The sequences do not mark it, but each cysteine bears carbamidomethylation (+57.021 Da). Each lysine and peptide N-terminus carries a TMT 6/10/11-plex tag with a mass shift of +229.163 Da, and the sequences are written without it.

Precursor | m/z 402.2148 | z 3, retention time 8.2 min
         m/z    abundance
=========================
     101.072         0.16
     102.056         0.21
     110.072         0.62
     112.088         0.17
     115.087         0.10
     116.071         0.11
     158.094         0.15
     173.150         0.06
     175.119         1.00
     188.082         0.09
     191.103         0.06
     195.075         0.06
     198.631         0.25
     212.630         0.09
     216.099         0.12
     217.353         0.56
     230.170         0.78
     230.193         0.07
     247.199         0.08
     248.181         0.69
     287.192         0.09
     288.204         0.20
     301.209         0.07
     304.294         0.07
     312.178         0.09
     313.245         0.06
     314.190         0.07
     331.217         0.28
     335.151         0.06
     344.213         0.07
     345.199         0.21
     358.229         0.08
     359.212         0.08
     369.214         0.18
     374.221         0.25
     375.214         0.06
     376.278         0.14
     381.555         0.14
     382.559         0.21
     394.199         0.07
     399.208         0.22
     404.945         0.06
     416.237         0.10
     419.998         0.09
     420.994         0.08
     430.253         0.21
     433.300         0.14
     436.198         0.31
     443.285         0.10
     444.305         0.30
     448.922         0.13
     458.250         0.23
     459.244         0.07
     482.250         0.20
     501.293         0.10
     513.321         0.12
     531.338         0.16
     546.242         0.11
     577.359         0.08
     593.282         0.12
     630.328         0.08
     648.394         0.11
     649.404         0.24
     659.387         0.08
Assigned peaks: 175.12 [y1 +R], 312.18 [y2 +H], 399.21 [y3 +S], 546.24 [y4 +M(ox)], 331.22 [b1 +T], 444.31 [b2 +L], 531.34 [b3 +S], 659.39 [b4 +Q], 158.09 [y1-NH3], 191.10 [y3-H2O++], 482.25 [y4-CH4SO], 513.32 [b3-H2O], 101.07 [Imm-Q], 110.07 [Imm-H], 112.09 [Imm-R-NH3], 230.17 [intact tag]
Peptide: TLSQM(ox)SHR
Estimated probability: 0.99
Mods: oxidation on M5; Chemical formula: C46[13C]4H86N15[15N]O16S; Monoisotopic mass: 1203.6233 Da; Bond coverage: 7 of 7; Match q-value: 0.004; Taxon: Rattus norvegicus; Precursor neutral mass: 1203.623 Da; Stretches of unproven order: none

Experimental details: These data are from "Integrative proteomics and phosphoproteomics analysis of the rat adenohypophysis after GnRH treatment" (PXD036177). Species of origin: Rattus norvegicus. The sample: material: adenohypophysis; multiplexed conditions: negative control and GnRH (gonadorelin) treated. Proteins were cut into peptides with trypsin. Peptides were fragmented with HCD and the spectra were recorded on Q Exactive HF.